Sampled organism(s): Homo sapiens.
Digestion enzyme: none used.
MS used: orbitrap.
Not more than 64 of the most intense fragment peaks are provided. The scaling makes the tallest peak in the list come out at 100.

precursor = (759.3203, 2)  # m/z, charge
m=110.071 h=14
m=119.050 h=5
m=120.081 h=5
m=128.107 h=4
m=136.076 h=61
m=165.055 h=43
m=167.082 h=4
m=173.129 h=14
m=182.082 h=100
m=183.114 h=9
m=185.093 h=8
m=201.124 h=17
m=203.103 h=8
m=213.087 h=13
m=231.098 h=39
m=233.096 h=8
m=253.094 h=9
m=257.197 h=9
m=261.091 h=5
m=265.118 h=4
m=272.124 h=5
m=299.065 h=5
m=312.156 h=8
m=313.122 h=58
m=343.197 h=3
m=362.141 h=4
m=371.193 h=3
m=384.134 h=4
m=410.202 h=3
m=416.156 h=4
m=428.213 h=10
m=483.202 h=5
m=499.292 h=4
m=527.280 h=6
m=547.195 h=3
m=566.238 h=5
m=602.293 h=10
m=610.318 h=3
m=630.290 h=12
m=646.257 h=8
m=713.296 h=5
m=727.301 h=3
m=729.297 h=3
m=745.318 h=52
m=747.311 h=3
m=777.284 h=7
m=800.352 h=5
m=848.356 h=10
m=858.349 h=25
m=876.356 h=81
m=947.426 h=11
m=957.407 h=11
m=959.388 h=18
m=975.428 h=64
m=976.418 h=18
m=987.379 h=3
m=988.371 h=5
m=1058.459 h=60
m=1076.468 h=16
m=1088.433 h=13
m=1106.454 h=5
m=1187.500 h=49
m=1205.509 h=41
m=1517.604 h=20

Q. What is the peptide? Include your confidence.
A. VTEYHDMVTEMY, high, 99%

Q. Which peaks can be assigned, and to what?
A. 182.082 y1+, 313.122 y2+, 201.124 b2+, 630.290 b5+, 745.318 b6+, 876.356 b7+, 975.428 b8+, 1076.468 b9+, 1205.509 b10+, 183.114 b2-H2O+, 312.156 b3-H2O+, 727.301 b6-H2O+, 858.349 b7-H2O+, 1058.459 b9-H2O+, 1187.500 b10-H2O+, 173.129 a2+, 602.293 a5+, 947.426 a8+, 203.103 TE-CO internal, 213.087 TE-H2O internal, 231.098 TE internal, 233.096 EM-CO internal, 253.094 HD internal, 261.091 EM internal, 362.141 TEM internal, 384.134 HDM internal, 416.156 YHD internal, 483.202 HDMV internal, 547.195 YHDM internal, 110.071 Imm-H, 136.076 Imm-Y

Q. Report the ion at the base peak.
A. m/z 182.082 is y1+: the last residue (Y), charge 1+.

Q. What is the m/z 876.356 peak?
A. m/z 876.356 is due to b7+, that is, the first 7 residues (VTEYHDM), charge 1+.

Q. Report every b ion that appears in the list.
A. b2, b5, b6, b7, b8, b9 and b10.

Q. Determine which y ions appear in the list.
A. y1 and y2.